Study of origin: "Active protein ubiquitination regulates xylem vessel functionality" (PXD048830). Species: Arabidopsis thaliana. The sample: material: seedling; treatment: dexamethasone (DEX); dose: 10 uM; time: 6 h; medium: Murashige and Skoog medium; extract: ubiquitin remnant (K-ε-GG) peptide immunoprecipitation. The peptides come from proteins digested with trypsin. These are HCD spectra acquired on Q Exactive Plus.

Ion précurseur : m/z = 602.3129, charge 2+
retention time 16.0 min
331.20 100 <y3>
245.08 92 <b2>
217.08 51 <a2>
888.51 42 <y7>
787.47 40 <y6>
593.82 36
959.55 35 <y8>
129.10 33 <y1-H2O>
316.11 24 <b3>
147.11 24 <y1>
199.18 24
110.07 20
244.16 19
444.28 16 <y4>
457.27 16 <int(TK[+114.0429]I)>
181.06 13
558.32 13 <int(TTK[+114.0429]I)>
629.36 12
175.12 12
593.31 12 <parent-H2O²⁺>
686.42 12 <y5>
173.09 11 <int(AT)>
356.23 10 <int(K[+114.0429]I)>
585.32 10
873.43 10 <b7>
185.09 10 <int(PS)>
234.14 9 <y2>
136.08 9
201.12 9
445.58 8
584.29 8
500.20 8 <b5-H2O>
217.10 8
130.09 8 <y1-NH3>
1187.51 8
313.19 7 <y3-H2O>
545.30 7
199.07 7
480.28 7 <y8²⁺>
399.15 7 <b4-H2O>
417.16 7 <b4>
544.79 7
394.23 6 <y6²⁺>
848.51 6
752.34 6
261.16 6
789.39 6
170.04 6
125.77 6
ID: DEATTK[+114.0429]IPSK (confident, 99%)
Modified residues: a diglycine remnant of ubiquitin on K6 | Chemical formula: C50H86N14O20 | Precursor mass error: -2.5 ppm | Bonds covered: 8 of 9 | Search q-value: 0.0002 | Order taken from the database: D1-E2